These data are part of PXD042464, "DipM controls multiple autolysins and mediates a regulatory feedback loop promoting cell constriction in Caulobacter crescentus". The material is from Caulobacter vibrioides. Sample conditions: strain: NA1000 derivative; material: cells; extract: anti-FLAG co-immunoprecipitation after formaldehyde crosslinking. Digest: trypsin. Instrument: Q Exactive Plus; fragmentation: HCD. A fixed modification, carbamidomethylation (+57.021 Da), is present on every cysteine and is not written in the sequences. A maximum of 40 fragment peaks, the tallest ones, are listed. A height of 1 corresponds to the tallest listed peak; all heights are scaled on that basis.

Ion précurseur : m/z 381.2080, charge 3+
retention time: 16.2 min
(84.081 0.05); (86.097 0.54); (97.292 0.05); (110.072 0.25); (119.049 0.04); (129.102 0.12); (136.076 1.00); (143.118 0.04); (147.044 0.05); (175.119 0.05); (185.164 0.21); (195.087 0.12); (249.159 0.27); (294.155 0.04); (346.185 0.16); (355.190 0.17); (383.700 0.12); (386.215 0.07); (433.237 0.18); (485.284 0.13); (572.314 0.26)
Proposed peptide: YLVGHSVGGPR
Match confidence: secure, 99%
Calculated monoisotopic mass: 1140.6040 Da | Cleavages seen: 6 of 10 | Protein match: Polysaccharide autokinase-related protein hfsB (hfsB, A0A0H3CAV0) | Observed mass: 1140.602 Da
Annotation: 86.097 imm L/I | 110.072 imm H | 136.076 imm Y | 175.119 y1 | 195.087 GH internal | 249.159 a2 | 294.155 VGH internal | 346.185 y7-H2O++ | 355.190 y7++ | 383.700 y8++ | 386.215 y4 | 433.237 b4 | 485.284 y5 | 572.314 y6